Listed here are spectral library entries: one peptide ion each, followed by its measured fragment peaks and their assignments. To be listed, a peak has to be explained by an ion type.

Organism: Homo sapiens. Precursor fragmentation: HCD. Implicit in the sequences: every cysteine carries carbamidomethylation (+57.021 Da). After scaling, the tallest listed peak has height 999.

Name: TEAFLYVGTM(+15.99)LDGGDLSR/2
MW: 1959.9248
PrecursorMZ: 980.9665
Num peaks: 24
120.08 230 immonium F
136.08 292 immonium Y
175.12 113 y1
203.10 64 a2
231.10 328 b2
302.13 261 b3
375.23 91 y3
449.20 229 b4
544.27 188 b5-H2O
562.29 100 b5
604.30 353 y6
707.34 73 b6-H2O
719.33 196 y7
725.34 241 b6
806.40 70 b7-H2O
824.41 265 b7
832.41 114 y8
971.96 103 precursor-H2O++
972.46 206 precursor-NH3++
1080.49 111 y10
1137.52 999 y11
1172.58 82 y12-CH4SO
1236.59 403 y12
1399.65 440 y13
Chance of being right: 99%

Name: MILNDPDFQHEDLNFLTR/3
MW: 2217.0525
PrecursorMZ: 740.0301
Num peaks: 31
104.05 162 immonium M
110.07 67 immonium H
120.08 292 immonium F
175.12 189 y1
199.18 82 int. IL-CO
201.12 145 int. DL-CO
213.09 92 int. DP
215.14 46 int. LT
217.14 999 a2
227.18 75 int. IL
228.13 63 int. LN
229.12 43 int. DL
245.13 354 b2
276.17 42 y2
343.16 67 int. LND
360.16 42 int. PDF
572.79 70 y9++
710.36 75 y11++
763.45 89 y6
807.38 57 y13-H2O++
816.40 539 y13++
816.90 617 y13++ M+1
873.91 75 y14++
878.48 69 y7
922.42 51 y15-NH3++
930.93 88 y15++
931.43 154 y15++ M+1
987.47 198 y16++
987.98 291 y16++ M+1
1007.52 121 y8
1144.58 154 y9
Chance of being right: 99%

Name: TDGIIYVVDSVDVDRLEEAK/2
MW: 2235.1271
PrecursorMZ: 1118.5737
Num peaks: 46
129.10 64 y1-H2O
147.11 63 y1
217.08 118 b2
218.15 216 y2
274.10 639 b3
277.16 178 int. IY
284.20 60 int. GII
286.14 121 int. DGI
329.18 55 y3-H2O
347.19 184 y3
359.19 638 a4
369.18 118 b4-H2O
387.19 860 b4
399.23 56 int. DGII
447.26 66 int. GIIY
472.28 171 a5
476.23 65 y4
482.26 203 b5-H2O
500.27 469 b5
645.32 243 b6-H2O
663.34 296 b6
734.41 153 a7
744.39 159 b7-H2O
745.42 354 y6
762.40 349 b7
787.41 110 y14++
860.44 131 y7
861.47 172 b8
868.94 414 y15++
925.48 265 y16++
959.52 452 y8
982.02 59 y17++
1010.54 422 y18++
1074.55 299 y9
1109.57 141 precursor-H2O++
1110.07 230 precursor-NH3++
1173.62 125 y10
1242.64 53 y11-H2O
1260.65 724 y11
1375.67 558 y12
1456.73 177 y13-H2O
1474.74 999 y13
1573.81 533 y14
1736.87 588 y15
1849.97 63 y16
2019.00 60 b18
Chance of being right: 99%